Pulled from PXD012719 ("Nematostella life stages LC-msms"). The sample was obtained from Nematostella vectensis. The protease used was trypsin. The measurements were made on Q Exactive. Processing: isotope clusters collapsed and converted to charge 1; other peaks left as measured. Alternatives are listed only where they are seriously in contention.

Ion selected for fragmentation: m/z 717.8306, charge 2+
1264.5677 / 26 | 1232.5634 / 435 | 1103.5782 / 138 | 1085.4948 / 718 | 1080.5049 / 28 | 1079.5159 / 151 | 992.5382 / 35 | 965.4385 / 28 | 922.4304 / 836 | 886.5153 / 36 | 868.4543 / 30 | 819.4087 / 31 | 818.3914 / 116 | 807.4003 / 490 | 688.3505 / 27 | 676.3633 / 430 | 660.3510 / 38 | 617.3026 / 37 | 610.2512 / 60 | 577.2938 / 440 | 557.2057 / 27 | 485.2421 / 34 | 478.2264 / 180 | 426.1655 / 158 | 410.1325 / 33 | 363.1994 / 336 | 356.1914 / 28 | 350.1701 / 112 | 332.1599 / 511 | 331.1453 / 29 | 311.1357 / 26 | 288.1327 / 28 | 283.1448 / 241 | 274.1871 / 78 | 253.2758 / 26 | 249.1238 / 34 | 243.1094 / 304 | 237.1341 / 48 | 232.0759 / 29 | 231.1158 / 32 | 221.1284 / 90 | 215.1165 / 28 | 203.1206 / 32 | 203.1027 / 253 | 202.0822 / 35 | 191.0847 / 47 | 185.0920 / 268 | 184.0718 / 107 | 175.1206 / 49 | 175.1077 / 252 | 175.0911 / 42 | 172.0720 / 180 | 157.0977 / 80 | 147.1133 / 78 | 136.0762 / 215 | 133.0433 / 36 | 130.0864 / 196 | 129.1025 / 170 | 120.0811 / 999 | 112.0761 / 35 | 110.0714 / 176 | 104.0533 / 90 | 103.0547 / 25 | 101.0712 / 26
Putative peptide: TTFYDMVVDTSR (prob. 99%)
Modifications: none
Formula: C62H95N15O22S
Calculated monoisotopic mass: 1433.6497 Da
Precursor mass error: -2.1 ppm
Matched intensity: 71%
Bonds covered: 9 of 11
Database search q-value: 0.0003
Protein match: Uncharacterized protein (NEMVEDRAFT_v1g197947, A7RJA9)
Location: 336-347
Protein's organism: Nematostella vectensis
Precursor neutral mass: 1433.647 Da
Order not shown by the fragments: T10-S11
Ion assignments: 120.08 (Imm-F); 922.43 (y8); 1085.49 (y9); 332.16 (b3-H2O); 807.40 (y7); 577.29 (y5); 1232.56 (y10); 676.36 (y6); 363.20 (y3); 185.09 (b2-H2O); 203.10 (b2); 175.11 (a2); 136.08 (Imm-Y); 478.23 (y4); 426.17 (int FYD); 350.17 (b3); 104.05 (Imm-M); 221.13 (int TF-CO); 610.25 (b5-H2O); 175.12 (y1); 249.12 (int TF); 231.12 (int MV); 203.12 (int MV-CO); 557.21 (int FYDM)